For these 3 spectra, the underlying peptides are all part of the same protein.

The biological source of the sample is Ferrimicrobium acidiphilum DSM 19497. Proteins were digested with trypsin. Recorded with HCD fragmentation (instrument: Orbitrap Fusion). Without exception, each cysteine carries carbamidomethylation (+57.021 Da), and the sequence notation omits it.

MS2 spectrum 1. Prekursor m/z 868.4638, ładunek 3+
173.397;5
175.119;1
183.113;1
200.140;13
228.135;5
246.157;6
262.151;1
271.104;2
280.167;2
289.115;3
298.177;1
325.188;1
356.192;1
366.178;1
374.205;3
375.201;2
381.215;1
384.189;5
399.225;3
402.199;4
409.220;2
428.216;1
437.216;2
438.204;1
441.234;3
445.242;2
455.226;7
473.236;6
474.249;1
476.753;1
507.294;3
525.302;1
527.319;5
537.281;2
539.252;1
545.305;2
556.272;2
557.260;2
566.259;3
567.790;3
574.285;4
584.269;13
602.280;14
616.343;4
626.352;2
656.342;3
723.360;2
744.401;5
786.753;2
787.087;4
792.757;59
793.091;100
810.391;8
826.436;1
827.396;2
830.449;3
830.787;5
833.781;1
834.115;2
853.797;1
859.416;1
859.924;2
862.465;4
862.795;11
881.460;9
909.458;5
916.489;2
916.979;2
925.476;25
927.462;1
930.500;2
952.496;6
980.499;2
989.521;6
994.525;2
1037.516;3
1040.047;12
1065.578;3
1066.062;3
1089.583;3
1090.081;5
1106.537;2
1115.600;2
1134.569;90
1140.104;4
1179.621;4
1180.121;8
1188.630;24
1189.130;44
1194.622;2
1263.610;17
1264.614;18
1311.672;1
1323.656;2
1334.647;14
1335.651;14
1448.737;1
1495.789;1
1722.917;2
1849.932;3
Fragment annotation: y(22)(3+) 13C at 793.091, y(22)(3+) at 792.757, y(22)(2+) 13C at 1189.130, y(17)(2+) at 925.476, y(22)(2+) at 1188.630, a(2) at 200.140, y(19)(2+) at 1040.047, parent-NH3(3+) at 862.795, y(8) at 881.460, y(22)-NH3(2+) at 1180.121, y(9) at 952.496, y(18)(2+) at 989.521, y(2) at 246.157, y(7) at 744.401, y(20)(2+) 13C at 1090.081, y(23)(3+) 13C at 830.787, b(2) at 228.135, int. PTVTK at 527.319, y(6) at 616.343, b(22)(2+) at 1179.621, y(21)(2+) at 1140.104, parent-H2O(3+) at 862.465, y(8)(2+) at 441.234, b(5)-H2O at 507.294, y(20)(2+) at 1089.583, y(17) at 1849.932, y(10) at 1065.578, y(23)(3+) at 830.449, int. PTVT at 399.225, b(18)(2+) at 994.525, int. PTV-H2O at 280.167, y(11) at 1194.622, y(5) at 545.305, y(3) at 375.201, y(12) at 1323.656, b(16) at 1722.917, b(17)(2+) at 930.500, b(6) at 626.352, b(5) at 525.302, y(1) at 175.119, int. PTV at 298.177, b(3) at 325.188, y(9)(2+) at 476.753
First choice: NLPTVTKPTSQLEELAHQAAVEAR [0.99]
Probably co-isolated: SGGSLAEPGAVSWQFSR, charge 2, m/z 868.42; its peaks: y(2) at 262.151, b(4) at 289.115, b(5) at 402.199, y(3) at 409.220, b(6) at 473.236, y(4) at 537.281, b(7) at 602.280, y(5) at 723.360, y(6) at 810.391, b(10) at 827.396, y(7) at 909.458, y(8) at 980.499, y(9) at 1037.516, y(10) at 1134.569, y(11) at 1263.610, y(12) at 1334.647

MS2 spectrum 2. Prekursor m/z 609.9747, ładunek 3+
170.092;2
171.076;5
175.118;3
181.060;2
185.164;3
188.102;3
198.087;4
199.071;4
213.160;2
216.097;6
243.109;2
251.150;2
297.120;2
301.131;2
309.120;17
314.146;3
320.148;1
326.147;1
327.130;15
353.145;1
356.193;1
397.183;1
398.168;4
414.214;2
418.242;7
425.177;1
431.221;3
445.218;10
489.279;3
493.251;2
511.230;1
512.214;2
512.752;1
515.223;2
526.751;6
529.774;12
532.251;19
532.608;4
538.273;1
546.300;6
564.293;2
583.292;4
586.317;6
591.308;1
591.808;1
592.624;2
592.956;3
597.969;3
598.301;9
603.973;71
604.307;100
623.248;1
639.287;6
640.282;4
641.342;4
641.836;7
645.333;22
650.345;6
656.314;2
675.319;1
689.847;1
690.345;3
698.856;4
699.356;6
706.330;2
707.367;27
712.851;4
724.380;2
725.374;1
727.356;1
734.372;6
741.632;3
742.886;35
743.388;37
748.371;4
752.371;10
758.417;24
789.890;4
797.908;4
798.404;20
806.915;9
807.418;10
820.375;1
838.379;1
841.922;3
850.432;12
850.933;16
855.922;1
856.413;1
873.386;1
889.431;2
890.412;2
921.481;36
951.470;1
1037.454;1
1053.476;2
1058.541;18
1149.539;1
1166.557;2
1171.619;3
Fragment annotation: parent-NH3(3+) at 604.307, parent-H2O(3+) at 603.973, y(12)(2+) 13C at 743.388, y(7) at 921.481, y(12)(2+) at 742.886, y(11)(2+) at 707.367, y(6) at 758.417, y(5) at 645.333, y(13)-NH3(2+) at 798.404, y(4) at 532.251, y(8) at 1058.541, y(14)(2+) 13C at 850.933, b(3)-NH3 at 327.130, y(14)(2+) at 850.432, y(8)(2+) at 529.774, b(8)-H2O(2+) at 445.218, y(13)(2+) 13C at 807.418, b(7)-H2O at 752.371, y(13)(2+) at 806.915, y(10)-NH3(2+) at 641.836, y(9)(2+) at 586.317, b(6)-H2O at 639.287, y(12)-NH3(2+) at 734.372, y(10)(2+) at 650.345, b(2) at 216.097, y(11)-NH3(2+) 13C at 699.356, b(9)-H2O(2+) at 526.751, b(2)-H2O at 198.087, y(13)-H2O(2+) at 797.908, y(10)-H2O(2+) at 641.342, b(10)-H2O(2+) at 583.292, y(11)-NH3(2+) at 698.856, b(4)-NH3 at 398.168, b(2)-NH3 at 199.071, y(9) at 1171.619, y(1) at 175.118, a(2) at 188.102, int. QAN at 314.146, y(14)-NH3(2+) at 841.922, b(8)-NH3 at 890.412, b(9)-NH3 at 1053.476, int. LH at 251.150, int. LHY at 414.214, b(5)-NH3 at 512.214, int. NQ at 243.109, y(4)-NH3 at 515.223, b(8)-H2O at 889.431, b(10)-NH3 at 1166.557, int. HY at 301.131, int. NQLH at 493.251, b(4)-H2O at 397.183, b(3)-H2O at 326.147, int. NQL at 356.193, b(5)-H2O at 511.230
First choice: QSQANQLHYLINNER [0.99]

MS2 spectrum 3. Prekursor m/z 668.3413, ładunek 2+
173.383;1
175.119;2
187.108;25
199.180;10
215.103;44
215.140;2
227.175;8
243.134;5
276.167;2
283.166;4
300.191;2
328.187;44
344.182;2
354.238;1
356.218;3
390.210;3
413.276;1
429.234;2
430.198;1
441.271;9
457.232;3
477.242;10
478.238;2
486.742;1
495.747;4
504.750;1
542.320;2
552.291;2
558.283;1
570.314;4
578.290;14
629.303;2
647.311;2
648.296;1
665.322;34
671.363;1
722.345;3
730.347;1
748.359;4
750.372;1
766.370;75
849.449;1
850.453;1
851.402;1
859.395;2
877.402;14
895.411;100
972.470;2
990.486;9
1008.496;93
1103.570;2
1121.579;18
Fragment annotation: y(8) at 895.411, y(9) at 1008.496, y(7) at 766.370, b(3) at 328.187, b(2) at 215.103, y(6) at 665.322, a(2) at 187.108, y(10) at 1121.579, y(8)-H2O at 877.402, y(5) at 578.290, int. IL-CO at 199.180, y(4) at 477.242, y(9)-H2O at 990.486, b(4) at 441.271, int. IL at 227.175, int. LE at 243.134, y(9)-H2O(2+) at 495.747, b(5) at 570.314, y(7)-H2O at 748.359, int. ILE at 356.218, y(3) at 390.210, y(10)-H2O(2+) at 552.291, int. LE-CO at 215.140, y(1) at 175.119, y(2) at 276.167, y(10)-H2O at 1103.570, int. LET at 344.182, a(3) at 300.191, a(5) at 542.320, y(6)-H2O at 647.311, a(4) at 413.276, b(6) at 671.363, y(9)(2+) at 504.750, y(6)-NH3 at 648.296
First choice: DVILETSTSNTR [0.99]

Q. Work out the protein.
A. Cysteine-rich secretory protein family protein (FEAC_13360, A0A0D8FV72).

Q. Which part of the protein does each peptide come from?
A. QSQANQLHYLINNER (90-104), NLPTVTKPTSQLEELAHQAAVEAR (108-131), DVILETSTSNTR (191-202).

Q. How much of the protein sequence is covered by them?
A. A total of 51 of 282 residues (18%).